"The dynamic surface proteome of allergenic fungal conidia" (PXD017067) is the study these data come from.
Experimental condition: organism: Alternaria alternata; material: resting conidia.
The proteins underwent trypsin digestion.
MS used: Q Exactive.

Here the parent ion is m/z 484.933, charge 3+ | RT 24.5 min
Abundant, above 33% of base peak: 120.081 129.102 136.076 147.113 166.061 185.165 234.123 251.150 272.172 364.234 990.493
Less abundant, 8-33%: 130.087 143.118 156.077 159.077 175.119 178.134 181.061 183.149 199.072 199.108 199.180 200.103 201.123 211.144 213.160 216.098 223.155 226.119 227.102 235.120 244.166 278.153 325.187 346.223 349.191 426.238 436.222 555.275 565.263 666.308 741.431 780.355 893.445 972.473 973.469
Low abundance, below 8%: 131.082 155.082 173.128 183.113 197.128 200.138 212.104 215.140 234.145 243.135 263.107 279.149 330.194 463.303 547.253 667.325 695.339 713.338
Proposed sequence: VLIHPLNTESAMK
How sure: 0.75
Competing matches: VIIHPLNTESAMK 0.25
The I/L forms fit the peaks equally well.
Identified fragments under the best match: {"147.113": "y1", "278.153": "y2", "349.191": "y3", "436.222": "y4", "565.263": "y5", "666.308": "y6", "780.355": "y7", "893.445": "y8", "990.493": "y9", "213.160": "b2", "463.303": "b4", "129.102": "y1-H2O", "130.087": "y1-NH3", "547.253": "y5-H2O", "972.473": "y9-H2O", "973.469": "y9-NH3", "555.275": "y10-H2O 2+", "185.165": "a2", "325.187": "internal PLN", "364.234": "internal LIH", "426.238": "internal PLNT"}